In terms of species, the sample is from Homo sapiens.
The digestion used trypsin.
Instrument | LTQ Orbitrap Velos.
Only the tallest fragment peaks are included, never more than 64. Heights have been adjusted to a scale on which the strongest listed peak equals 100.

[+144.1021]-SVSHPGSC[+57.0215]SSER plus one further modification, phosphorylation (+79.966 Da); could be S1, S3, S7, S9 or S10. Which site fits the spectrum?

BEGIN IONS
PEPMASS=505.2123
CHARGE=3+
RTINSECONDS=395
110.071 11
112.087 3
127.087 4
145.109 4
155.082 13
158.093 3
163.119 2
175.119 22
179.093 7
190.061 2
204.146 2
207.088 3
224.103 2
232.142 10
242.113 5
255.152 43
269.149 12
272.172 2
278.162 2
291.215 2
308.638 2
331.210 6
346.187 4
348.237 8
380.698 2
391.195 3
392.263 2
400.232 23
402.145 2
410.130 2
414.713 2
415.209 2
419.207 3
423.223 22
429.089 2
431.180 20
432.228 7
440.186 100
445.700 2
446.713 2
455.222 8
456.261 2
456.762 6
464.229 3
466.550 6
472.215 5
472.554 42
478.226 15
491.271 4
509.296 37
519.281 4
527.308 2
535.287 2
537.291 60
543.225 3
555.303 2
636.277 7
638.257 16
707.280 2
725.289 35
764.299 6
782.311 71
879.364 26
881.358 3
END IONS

The peptide is [+144.1021]-SVS[+79.9663]HPGSC[+57.0215]SSER, with the modification on S3. Placement on S3 fits b1 at 232.142 and b2 at 331.210; placement on S1 does not. Placement on S3 fits y8^2+ at 440.186, y6 at 725.289 and y7 at 782.311; placement on S7 does not. Agreement with y8^2+ at 440.186, y6 at 725.289 and y7 at 782.311 is found for S3 but not for S9.

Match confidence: confident
Explained peaks:
- 110.071: H immonium
- 112.087: R-NH3 immonium
- 127.087: internal PG-CO
- 145.109: intact tag
- 155.082: internal PG
- 158.093: y1-NH3
- 175.119: y1
- 204.146: a1
- 224.103: internal PGS-H2O
- 232.142: b1
- 242.113: internal PGS
- 269.149: b4-H3PO4^2+
- 331.210: b2
- 346.187: b6-H3PO4^2+
- 391.195: y3
- 400.232: b3-H3PO4
- 402.145: internal PGSC[+57.0215]
- 431.180: y8-H2O^2+
- 440.186: y8^2+
- 472.554: parent-H3PO4^3+
- 478.226: y4
- 537.291: b4-H3PO4
- 543.225: y10-H3PO4^2+
- 638.257: y5
- 707.280: y6-H2O
- 725.289: y6
- 764.299: y7-H2O
- 782.311: y7
- 879.364: y8